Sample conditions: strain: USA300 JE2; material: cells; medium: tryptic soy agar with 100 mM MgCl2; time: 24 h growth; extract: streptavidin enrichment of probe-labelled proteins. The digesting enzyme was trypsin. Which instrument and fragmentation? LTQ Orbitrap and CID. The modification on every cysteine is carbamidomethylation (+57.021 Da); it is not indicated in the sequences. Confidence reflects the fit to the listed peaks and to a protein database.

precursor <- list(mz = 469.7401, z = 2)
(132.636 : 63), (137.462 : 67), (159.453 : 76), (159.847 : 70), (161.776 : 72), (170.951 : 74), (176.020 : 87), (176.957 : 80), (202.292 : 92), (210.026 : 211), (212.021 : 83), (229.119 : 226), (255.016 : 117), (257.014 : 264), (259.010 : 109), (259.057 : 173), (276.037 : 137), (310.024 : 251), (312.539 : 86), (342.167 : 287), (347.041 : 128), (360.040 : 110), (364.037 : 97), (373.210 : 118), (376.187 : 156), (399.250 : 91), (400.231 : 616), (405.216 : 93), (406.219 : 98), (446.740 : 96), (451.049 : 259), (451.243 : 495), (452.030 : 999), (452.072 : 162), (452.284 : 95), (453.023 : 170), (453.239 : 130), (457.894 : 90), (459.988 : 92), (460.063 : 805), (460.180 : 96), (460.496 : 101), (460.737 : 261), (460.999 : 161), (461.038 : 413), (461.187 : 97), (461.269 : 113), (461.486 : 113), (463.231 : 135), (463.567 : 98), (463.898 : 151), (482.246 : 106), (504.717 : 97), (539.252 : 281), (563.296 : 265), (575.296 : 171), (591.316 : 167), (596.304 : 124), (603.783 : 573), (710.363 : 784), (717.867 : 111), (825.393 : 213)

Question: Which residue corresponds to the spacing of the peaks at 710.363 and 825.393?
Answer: The separation is 115.030, consistent with aspartate (D) at residue mass 115.027.

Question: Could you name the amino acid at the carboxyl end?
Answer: R, arginine.

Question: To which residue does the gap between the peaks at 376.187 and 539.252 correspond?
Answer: The residue mass of tyrosine (Y) is 163.063, which matches the gap of 163.065.

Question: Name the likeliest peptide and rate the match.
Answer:
1) IDFYPQR - 95%

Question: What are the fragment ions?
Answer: 710.363 -> y5; 400.231 -> y3; 539.252 -> b4; 563.296 -> y4; 460.737 -> precursor-H2O²⁺; 229.119 -> b2; 825.393 -> y6; 376.187 -> b3

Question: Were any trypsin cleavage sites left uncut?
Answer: None were missed.